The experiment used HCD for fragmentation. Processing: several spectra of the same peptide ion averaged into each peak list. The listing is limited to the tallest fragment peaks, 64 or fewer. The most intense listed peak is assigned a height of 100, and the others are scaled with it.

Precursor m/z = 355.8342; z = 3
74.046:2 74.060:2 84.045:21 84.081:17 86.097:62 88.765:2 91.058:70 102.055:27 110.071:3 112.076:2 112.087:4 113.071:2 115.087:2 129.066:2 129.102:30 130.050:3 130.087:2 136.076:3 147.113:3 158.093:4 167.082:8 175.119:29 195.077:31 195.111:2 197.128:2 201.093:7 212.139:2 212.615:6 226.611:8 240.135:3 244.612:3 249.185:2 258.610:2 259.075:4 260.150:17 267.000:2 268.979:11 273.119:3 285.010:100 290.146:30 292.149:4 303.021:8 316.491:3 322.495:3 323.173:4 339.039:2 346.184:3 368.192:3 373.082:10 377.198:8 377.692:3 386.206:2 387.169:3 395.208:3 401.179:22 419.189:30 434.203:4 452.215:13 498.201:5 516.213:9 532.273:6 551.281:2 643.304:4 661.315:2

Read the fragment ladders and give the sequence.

The neutral mass is 1064.481 Da for the 3+ precursor at m/z 355.8342.

From a start of water plus a proton (19.018), the y ions read from the C-terminal end:
y1 175.119: +156.101 = R
y2 290.146: +115.027 = D
y3 419.189: +129.043 = E
y4 532.273: +113.084 = L/I
y5 661.315: +129.042 = E
The last y ion falls 404.17 short of MH+, which corresponds to a gap of unknown composition

What the steps support is [404.17 Da]ELEDR; they leave the rest open. L = Leu or Ile.

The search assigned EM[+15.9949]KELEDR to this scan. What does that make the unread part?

EM[+15.9949]K accounts for the 404.17 gap (calc. 404.173).
Its calculated mass is 1064.481 Da, and the precursor gives 1064.481.

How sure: firm
Assigned peaks: 86.097 imm L/I, 290.146 y2, 419.189 y3, 175.119 y1, 102.055 a1, 401.179 y3-H2O, 84.045 imm E-H2O, 84.081 imm K-NH3, 516.213 b4-H2O, 201.093 y3-H2O^2, 532.273 y4, 158.093 y1-NH3, 643.304 y5-H2O, 259.075 b2-H2O, 112.087 imm R-NH3, 387.169 b3-H2O, 273.119 y2-NH3, 395.208 y6^2, 661.315 y5, 386.206 y6-H2O^2, 258.610 b4-H2O^2